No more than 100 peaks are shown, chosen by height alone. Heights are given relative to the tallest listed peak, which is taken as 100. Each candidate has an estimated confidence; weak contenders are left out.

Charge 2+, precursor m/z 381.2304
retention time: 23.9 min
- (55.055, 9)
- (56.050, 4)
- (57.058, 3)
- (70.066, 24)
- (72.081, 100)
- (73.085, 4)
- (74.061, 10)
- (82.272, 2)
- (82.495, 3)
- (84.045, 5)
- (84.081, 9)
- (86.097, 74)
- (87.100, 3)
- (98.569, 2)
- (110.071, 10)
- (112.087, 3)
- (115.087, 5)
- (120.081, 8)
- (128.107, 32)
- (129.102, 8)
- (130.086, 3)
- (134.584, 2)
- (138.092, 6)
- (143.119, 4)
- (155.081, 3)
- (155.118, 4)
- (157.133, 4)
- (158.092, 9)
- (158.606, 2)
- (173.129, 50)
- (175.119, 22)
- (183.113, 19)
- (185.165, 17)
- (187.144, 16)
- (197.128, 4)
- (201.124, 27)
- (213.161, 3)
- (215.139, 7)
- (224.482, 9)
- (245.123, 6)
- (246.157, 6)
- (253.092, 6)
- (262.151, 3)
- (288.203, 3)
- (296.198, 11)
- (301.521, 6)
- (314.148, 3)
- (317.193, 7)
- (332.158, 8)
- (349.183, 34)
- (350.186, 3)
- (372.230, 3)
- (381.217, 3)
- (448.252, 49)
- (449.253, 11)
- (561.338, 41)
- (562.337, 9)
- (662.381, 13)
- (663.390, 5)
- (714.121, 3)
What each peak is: 175.12 y1 +R | 262.15 y2 +S | 349.18 y3 +S | 448.25 y4 +V | 561.34 y5 +L | 662.38 y6 +T | 201.12 b2 +VT | 158.09 y1-17 | 245.12 y2-17 | 332.16 y3-17 | 183.11 b2-18 | 296.20 b3-18 | 173.13 a2 | 185.17 int. LV-28 | 187.14 int. TL-28 | 197.13 int. TL-18 | 213.16 int. LV | 215.14 int. TL | 72.08 imm. V | 74.06 imm. T | 86.10 imm. L/I | 112.09 imm. R-17 | 73.09 imm. V isotope | 87.10 imm. L/I isotope | 350.19 y3 isotope | 449.25 y4 isotope | 562.34 y5 isotope | 663.39 y6 isotope
Candidate sequences: {"VTLVSSR": 0.99}
Molecular formula: C32H60N10O11
Monoisotopic mass: 760.4443 Da
Mass error: +2.6 ppm
Intensity explained: 73%
Bonds covered: 6 of 6
Protein match: NAD(P)H-quinone dehydrogenase (OGH68_23020, A0ABY6IAM4)
Protein positions: 214-220
Organism: Streptomyces peucetius
Order not shown by the fragments: none

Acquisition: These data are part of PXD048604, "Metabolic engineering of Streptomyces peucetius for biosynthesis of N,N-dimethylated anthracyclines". Sample from Streptomyces peucetius subsp. caesius. Digestion was done with trypsin. Fragmentation was carried out by HCD, with Q Exactive HF as the instrument.